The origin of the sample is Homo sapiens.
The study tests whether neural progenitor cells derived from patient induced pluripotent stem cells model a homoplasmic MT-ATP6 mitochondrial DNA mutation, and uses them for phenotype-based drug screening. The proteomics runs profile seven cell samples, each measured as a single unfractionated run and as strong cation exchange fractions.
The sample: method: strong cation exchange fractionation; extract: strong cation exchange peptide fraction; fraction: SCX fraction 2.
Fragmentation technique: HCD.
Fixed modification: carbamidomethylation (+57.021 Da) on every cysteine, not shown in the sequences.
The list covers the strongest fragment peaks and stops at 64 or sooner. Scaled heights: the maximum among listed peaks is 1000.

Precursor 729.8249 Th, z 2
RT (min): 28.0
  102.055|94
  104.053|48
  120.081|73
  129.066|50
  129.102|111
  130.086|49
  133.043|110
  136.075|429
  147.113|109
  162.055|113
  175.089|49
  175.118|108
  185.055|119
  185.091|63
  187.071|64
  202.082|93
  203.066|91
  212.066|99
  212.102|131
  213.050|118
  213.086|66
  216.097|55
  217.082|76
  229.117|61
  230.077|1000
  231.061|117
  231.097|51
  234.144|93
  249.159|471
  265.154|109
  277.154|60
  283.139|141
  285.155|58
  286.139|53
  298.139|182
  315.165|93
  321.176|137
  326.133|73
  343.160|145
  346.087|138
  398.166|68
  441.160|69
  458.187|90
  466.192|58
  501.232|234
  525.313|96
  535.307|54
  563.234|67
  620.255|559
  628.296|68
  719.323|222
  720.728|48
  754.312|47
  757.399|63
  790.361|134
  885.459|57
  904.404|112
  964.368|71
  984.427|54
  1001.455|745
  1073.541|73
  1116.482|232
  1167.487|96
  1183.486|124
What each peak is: 175.12 y1, 563.23 y4, 620.26 y5, 719.32 y6, 790.36 y7, 904.40 y8, 1001.46 y9, 501.23 y9²⁺, 1116.48 y10, 230.08 b2, 343.16 b3, 458.19 b4, 984.43 y9-NH3, 212.07 b2-H2O, 213.05 b2-NH3, 326.13 b3-NH3, 441.16 b4-NH3, 202.08 a2, 315.17 a3, 185.09 internal-DP-CO, 212.10 internal-PN, 213.09 internal-DP, 229.12 internal-ID, 283.14 internal-PNA, 285.16 internal-NAV, 398.17 internal-DPNA, 133.04 Imm-C(cam)
Peptide call: DNIDPNAVGNCNR (high)
Molecular formula: C56H91N21O23S
Error: +2.4 ppm
Precursor neutral mass: 1457.635 Da
Order not shown by the fragments: D1-N2, N10-N12